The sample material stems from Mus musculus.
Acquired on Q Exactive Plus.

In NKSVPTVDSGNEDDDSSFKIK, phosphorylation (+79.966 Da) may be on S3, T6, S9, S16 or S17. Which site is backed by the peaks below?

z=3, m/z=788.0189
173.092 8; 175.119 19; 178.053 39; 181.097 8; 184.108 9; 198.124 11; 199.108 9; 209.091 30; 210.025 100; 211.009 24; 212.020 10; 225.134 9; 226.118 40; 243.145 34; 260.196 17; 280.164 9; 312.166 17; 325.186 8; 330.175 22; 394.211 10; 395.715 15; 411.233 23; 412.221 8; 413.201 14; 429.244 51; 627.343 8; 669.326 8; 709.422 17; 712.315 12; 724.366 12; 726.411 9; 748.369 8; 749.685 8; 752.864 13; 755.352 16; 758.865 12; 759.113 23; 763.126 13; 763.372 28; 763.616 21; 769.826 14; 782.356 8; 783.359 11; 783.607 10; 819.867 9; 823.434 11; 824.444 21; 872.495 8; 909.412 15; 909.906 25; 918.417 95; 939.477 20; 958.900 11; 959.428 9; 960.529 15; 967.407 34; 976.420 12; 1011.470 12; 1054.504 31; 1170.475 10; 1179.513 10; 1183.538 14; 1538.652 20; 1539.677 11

Fits S9, not T6: b6 at 627.343 and b7 at 726.411. The ions b3 at 330.175, b4 at 429.244 and y17++ at 967.407 fit S9 and not S3. S9, not S16, is consistent with y6 at 709.422, y8 at 939.477 and y9 at 1054.504. The site of modification is S9; the peptide is NKSVPTVDS[Phospho]GNEDDDSSFKIK.

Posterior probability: 0.98
Assigned peaks: 181.097 = internal PT-H2O | 199.108 = internal PT | 225.134 = b2-H2O | 226.118 = b2-NH3 | 243.145 = b2 | 260.196 = y2 | 312.166 = b3-H2O | 330.175 = b3 | 411.233 = b4-H2O | 412.221 = b4-NH3 | 413.201 = internal PTVD | 429.244 = b4 | 627.343 = b6 | 709.422 = y6 | 726.411 = b7 | 755.352 = parent-H3PO4+++ | 782.356 = parent-NH3+++ | 823.434 = b8-H2O | 824.444 = y7 | 918.417 = y17-H3PO4++ | 939.477 = y8 | 958.900 = y17-NH3++ | 967.407 = y17++ | 1011.470 = y19-H3PO4++ | 1054.504 = y9 | 1179.513 = b11 | 1183.538 = y10